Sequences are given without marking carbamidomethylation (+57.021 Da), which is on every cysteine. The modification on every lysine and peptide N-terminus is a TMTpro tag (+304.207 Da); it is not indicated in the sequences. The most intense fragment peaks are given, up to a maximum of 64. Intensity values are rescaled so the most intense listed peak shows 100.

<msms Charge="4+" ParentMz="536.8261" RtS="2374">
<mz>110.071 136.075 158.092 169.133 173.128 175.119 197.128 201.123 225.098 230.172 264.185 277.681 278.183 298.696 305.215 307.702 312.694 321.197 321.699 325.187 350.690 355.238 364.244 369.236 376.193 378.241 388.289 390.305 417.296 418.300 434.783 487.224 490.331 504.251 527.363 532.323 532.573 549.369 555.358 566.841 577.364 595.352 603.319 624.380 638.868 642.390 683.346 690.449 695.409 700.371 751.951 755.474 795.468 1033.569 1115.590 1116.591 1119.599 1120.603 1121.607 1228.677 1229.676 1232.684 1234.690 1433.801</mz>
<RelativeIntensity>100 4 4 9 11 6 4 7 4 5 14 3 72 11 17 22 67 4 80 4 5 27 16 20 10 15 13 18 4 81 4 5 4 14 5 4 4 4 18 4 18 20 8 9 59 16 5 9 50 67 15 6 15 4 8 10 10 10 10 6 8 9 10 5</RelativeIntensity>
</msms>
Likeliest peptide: IHSLLSGKPVQSGGR [firm, 99%]
Monoisotopic mass: 2143.2723 Da
Intensity explained: 81%
Backbone bonds with an ion: 12 of 14
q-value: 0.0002
Protein: mRNA export factor GLE1 (GLE1, Q53GS7)
Location: 448-462
Protein's organism: Homo sapiens
Precursor neutral mass: 2143.275 Da
Residues whose order the peaks leave open: S12-G14
Peak assignments: 175.119 (y1), 376.193 (y4), 504.251 (y5), 603.319 (y6), 700.371 (y7), 350.690 (y7++), 566.841 (y8++), 595.352 (y9++), 638.868 (y10++), 695.409 (y11++), 751.951 (y12++), 795.468 (y13++), 418.300 (b1), 555.358 (b2), 278.183 (b2++), 642.390 (b3), 321.699 (b3++), 755.474 (b4), 378.241 (b4++), 434.783 (b5++), 158.092 (y1-NH3), 487.224 (y5-NH3), 683.346 (y7-NH3), 624.380 (b3-H2O), 312.694 (b3-H2O++), 369.236 (b4-H2O++), 390.305 (a1), 527.363 (a2), 532.323 (prec-H2O++++), 532.573 (prec-NH3++++), 169.133 (internal PV-CO), 173.128 (internal SL-CO), 197.128 (internal PV), 201.123 (internal SL), 225.098 (internal HS), 325.187 (internal PVQ), 490.331 (internal GK), 577.364 (internal SGK), 690.449 (internal LSGK), 110.071 (imm(H)), 305.215 (intact tag)

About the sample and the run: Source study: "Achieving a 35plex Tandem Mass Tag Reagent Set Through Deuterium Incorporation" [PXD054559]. The material is from Homo sapiens. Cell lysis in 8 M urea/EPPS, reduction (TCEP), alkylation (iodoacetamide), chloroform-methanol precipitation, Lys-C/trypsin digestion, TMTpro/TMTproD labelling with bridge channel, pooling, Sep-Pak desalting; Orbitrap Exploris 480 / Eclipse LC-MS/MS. Sample conditions: material: cells. Digest: trypsin. Fragmentation technique: HCD.